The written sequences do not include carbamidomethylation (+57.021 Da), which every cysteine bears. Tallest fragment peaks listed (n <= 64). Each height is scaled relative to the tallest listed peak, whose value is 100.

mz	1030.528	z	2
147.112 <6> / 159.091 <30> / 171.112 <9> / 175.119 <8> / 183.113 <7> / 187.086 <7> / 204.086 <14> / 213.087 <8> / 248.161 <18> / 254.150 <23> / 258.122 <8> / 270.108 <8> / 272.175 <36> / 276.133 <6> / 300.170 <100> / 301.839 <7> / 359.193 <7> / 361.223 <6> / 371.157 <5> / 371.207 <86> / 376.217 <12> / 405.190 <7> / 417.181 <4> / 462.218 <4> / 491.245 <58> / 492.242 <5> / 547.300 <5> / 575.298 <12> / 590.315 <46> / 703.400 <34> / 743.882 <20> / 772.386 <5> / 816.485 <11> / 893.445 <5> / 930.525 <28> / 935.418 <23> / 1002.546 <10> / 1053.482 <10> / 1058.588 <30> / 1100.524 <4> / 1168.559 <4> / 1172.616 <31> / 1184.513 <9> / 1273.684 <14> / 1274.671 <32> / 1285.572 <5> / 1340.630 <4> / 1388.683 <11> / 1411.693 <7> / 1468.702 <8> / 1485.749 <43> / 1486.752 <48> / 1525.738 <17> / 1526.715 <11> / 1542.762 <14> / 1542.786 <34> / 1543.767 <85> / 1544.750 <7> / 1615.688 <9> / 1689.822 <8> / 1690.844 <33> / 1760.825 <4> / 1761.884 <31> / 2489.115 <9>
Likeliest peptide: IWAFGPDTNGANLLVDQTK - 0.99
Calculated mass: 2059.0375 Da
Matched intensity: 64%
Cleavages seen: 16 of 18
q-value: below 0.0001
Taxon: Sordaria macrospora
Measured neutral mass: 2059.041 Da
Residues the ladder does not order: I1-W2, G10-A11
Ion assignments:
147.112,y1
159.091,immonium W
213.087,internal PD
248.161,y2
258.122,internal WA
270.108,internal GPD
272.175,a2
276.133,internal AFG
300.170,b2
359.193,y3-NH3
371.157,internal GPDT
371.207,b3
376.217,y3
405.190,internal WAF
491.245,y4
547.300,a5
575.298,b5
590.315,y5
703.400,y6
816.485,y7
930.525,y8
1058.588,y10
1172.616,y11
1273.684,y12
1340.630,b13-NH3
1388.683,y13
1468.702,y14-NH3
1485.749,y14
1486.752,y14 13C
1525.738,y15-NH3
1542.786,y15
1689.822,y16

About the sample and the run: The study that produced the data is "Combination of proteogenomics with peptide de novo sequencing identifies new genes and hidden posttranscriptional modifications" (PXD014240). Derived from Sordaria macrospora. Experimental condition: strain: R19027 (wild type); genotype: wild type; genome: PRJNA391581; material: mycelium; time: 7 days; medium: BMM liquid medium; method: trypsin digestion, pH 8. Digestion protease: trypsin.